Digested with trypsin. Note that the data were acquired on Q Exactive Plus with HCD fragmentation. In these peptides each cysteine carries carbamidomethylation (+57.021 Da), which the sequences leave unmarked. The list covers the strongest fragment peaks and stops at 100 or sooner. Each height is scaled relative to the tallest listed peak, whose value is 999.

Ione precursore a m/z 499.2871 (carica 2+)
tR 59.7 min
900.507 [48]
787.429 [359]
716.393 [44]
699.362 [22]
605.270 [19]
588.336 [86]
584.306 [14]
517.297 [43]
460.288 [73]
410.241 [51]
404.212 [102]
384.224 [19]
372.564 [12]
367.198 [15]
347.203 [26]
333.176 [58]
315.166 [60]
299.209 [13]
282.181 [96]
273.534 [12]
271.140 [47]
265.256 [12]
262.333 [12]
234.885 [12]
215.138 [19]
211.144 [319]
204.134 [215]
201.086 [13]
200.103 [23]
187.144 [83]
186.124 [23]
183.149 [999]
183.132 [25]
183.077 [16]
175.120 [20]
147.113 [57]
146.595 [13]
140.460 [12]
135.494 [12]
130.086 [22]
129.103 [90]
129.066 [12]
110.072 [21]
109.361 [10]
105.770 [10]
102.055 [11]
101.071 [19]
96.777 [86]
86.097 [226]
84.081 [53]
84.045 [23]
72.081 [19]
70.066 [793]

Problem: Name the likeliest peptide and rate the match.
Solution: PIAQALAEGK
Estimated confidence: 0.99
Lower-ranked matches: none

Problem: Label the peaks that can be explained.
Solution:
- Imm-P, 70.066
- Imm-E-H2O, 84.045
- Imm-K-NH3, 84.081
- Imm-L/I, 86.097
- Imm-Q, 101.071
- Imm-E, 102.055
- y1-H2O, 129.103
- y1-NH3, 130.086
- y1, 147.113
- internal AE-H2O, 183.077
- a2, 183.149
- y2-H2O, 186.124
- internal AQ, 200.103
- internal AE, 201.086
- y2, 204.134
- b2, 211.144
- internal AQA, 271.140
- b3, 282.181
- y3-H2O, 315.166
- y3, 333.176
- internal IAQA, 384.224
- y4, 404.212
- b4, 410.241
- y5, 517.297
- y6, 588.336
- y7-NH3, 699.362
- y7, 716.393
- y8, 787.429
- y9, 900.507

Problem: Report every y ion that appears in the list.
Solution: y1, y2, y3, y4, y5, y6, y7, y8 and y9.